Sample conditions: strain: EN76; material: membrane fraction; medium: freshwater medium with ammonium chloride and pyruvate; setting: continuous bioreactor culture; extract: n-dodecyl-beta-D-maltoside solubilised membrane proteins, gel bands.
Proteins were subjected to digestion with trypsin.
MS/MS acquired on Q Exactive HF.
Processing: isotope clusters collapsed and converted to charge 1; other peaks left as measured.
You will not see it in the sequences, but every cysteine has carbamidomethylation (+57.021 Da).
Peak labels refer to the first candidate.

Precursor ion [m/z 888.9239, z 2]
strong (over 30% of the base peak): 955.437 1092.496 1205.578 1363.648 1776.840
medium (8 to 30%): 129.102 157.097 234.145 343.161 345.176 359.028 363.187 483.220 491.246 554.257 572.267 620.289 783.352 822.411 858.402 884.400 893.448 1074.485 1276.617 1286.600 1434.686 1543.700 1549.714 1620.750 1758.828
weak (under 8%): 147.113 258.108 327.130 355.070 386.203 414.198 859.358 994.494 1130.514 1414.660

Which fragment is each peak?
mz,ion
147.113,y1 +K
234.145,y2 +S
363.187,y3 +E
491.246,y4 +Q
620.289,y5 +E
783.352,y6 +Y
884.400,y7 +T
955.437,y8 +A
1092.496,y9 +H
1205.578,y10 +I
1276.617,y11 +A
1363.648,y12 +S
1434.686,y13 +A
1549.714,y14 +D
1620.750,y15 +A
157.097,b2 +GV
343.161,b4 +AD
414.198,b5 +A
572.267,b7 +SA
822.411,b9 +IH
893.448,b10 +A
994.494,b11 +T
1286.600,b13 +YE
1414.660,b14 +Q
1543.700,b15 +E
345.176,y3-H2O
1074.485,y9-H2O
483.220,b6-H2O
554.257,b7-H2O
129.102,a2
386.203,a5
1776.840,prec
258.108,int(EQ)

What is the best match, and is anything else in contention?
#1 GVADASAIHATYEQESK (confidence 99%)

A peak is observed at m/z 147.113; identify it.
Ion: y1. m/z: 147.113. Corresponds to the last residue (K), charge 1+.

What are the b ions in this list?
b2, b4, b5, b7, b9, b10, b11, b13, b14 and b15.

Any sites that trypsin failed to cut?
It has none.

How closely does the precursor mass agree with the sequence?
The m/z should be 888.9236 in theory, so the error is +0.4 ppm.